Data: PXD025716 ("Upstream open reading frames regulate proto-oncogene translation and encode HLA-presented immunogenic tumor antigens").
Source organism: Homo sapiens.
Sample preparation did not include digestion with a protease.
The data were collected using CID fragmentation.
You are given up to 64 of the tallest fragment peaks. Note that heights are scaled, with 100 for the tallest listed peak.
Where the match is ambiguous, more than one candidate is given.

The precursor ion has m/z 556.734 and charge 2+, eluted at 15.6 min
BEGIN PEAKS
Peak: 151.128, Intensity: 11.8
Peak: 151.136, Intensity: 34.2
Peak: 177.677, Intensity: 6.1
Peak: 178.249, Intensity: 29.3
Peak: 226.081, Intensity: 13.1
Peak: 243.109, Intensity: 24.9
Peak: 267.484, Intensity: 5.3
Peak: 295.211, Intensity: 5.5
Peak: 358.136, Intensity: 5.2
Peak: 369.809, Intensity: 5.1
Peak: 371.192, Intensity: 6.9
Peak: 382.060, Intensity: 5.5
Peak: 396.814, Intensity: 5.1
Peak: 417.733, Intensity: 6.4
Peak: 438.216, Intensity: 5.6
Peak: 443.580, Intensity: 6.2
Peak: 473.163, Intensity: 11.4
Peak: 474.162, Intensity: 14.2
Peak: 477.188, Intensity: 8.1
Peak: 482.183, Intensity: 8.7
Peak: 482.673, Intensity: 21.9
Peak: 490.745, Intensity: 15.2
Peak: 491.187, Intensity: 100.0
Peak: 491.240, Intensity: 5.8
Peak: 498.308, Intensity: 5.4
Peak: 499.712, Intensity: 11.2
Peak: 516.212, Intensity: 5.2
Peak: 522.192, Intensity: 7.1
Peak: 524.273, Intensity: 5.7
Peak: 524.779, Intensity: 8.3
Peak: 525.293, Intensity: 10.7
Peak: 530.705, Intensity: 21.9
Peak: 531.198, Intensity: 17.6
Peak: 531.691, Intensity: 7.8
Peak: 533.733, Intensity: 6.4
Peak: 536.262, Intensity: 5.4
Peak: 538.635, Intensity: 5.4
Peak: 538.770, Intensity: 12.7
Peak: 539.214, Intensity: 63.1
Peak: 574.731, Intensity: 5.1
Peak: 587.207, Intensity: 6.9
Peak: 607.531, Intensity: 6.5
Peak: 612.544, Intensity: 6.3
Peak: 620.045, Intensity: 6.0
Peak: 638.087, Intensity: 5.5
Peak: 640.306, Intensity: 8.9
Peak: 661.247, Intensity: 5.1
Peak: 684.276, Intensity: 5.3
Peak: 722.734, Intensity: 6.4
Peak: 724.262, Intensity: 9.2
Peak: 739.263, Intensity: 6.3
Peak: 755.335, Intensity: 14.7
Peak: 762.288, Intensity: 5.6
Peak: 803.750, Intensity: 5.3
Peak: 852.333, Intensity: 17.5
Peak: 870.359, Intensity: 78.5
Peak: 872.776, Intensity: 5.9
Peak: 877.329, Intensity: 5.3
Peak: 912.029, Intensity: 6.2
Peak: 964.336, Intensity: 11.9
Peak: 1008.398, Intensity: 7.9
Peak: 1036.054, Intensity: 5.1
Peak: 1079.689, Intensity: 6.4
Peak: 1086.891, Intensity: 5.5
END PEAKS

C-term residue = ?
L/I, leucine or isoleucine.

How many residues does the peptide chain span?
It contains 9 residues.

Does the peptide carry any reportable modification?
Modifications to report: none.

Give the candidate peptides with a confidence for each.
NQDDNHQEL
Match confidence: 99%
Next best: nothing close

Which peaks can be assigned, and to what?
226.081 -> b2-NH3 | 243.109 -> b2 | 358.136 -> b3 | 371.192 -> y3-H2O | 473.163 -> b4 | 482.183 -> b8-H2O^2 | 482.673 -> b8-NH3^2 | 491.187 -> b8^2 | 499.712 -> y8^2 | 587.207 -> b5 | 640.306 -> y5 | 724.262 -> b6 | 755.335 -> y6 | 870.359 -> y7 | 964.336 -> b8-NH3

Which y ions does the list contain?
y5, y6, y7 and y8.

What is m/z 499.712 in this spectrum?
m/z 499.712, ion y8^2, the last 8 residues (QDDNHQEL), charge 2+.

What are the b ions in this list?
b2, b3, b4, b5, b6 and b8.

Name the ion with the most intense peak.
m/z 491.187 = b8^2; the first 8 residues (NQDDNHQE), charge 2+.